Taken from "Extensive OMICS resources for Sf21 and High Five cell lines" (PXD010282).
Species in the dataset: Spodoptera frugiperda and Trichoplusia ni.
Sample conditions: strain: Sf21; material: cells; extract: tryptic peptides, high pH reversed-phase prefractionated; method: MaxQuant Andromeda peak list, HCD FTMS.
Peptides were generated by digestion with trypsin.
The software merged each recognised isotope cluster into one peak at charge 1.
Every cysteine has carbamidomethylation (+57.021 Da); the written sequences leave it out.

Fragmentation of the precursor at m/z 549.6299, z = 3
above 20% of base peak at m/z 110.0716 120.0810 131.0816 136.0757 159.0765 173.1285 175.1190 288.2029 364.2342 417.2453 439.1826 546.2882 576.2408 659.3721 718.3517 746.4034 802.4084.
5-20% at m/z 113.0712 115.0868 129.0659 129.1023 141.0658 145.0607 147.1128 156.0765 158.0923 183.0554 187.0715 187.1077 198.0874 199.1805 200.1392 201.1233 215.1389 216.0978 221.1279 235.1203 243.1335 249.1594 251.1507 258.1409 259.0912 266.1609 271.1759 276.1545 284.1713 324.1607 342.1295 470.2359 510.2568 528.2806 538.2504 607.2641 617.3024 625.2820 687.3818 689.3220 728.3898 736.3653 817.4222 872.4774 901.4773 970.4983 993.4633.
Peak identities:
175.1190 → y1
288.2029 → y2
417.2453 → y3
546.2882 → y4
659.3721 → y5
746.4034 → y6
364.2342 → b3
687.3818 → b6
802.4084 → b7
901.4773 → b8
158.0923 → y1-NH3
271.1759 → y2-NH3
528.2806 → y4-H2O
728.3898 → y6-H2O
970.4983 → b9-H2O
199.1805 → a2
173.1285 → int. SL-CO
187.1077 → int. VS
201.1233 → int. SL
215.1389 → int. LE-CO
235.1203 → int. HP
243.1335 → int. LE
251.1507 → int. IH
259.0912 → int. EE
342.1295 → int. PED
439.1826 → int. PPED
538.2504 → int. PPEDV
625.2820 → int. PPEDVS
110.0716 → H immonium
Assignment: IIHPPEDVSLEEIR, very strong, 99%
Molecular formula: C73H119N19O24
Monoisotopic mass: 1645.8675 Da
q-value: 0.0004
Residues the ladder does not order: I1-H3, P4-E6